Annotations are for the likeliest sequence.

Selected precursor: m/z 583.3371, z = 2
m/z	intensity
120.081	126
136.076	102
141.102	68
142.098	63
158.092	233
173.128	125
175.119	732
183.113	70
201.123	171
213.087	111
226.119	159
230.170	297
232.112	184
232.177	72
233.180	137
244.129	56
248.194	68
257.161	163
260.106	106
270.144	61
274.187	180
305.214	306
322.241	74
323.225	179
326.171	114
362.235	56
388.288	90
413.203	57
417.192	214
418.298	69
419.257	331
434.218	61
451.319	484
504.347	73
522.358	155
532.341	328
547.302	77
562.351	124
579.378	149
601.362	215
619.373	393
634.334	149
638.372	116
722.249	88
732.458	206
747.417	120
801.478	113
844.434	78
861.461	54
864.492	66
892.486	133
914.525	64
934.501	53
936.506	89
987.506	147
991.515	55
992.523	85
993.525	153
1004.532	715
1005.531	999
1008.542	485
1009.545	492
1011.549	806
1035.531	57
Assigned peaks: y1 +R = 175.119, y2 +V = 274.187, y3 +C[+57.0215] = 434.218, y4 +L = 547.302, y5 +S = 634.334, y6 +I = 747.417, b1 +[+304.2071]-N = 419.257, b2 +I = 532.341, b3 +S = 619.373, b4 +L = 732.458, b5 +C[+57.0215] = 892.486, y1-NH3 = 158.092, y2-NH3 = 257.161, y3-NH3 = 417.192, b3-H2O = 601.362, a2 = 504.347, a5 = 864.492, whole tag = 305.214
Plausible peptides:
- [+304.2071]-NISLC[+57.0215]VR [99%]
Molecular formula: C43[13C]7H89N13[15N]2O14S
Calculated mass: 1164.6610 Da
Precursor mass error: -1.1 ppm
Share of listed intensity explained: 33%
Neutral mass: 1164.660 Da

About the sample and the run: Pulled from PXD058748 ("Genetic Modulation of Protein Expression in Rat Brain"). The biological material was derived from Rattus norvegicus. The sample: material: whole brain. Digest: trypsin. Measured on Orbitrap Fusion (HCD).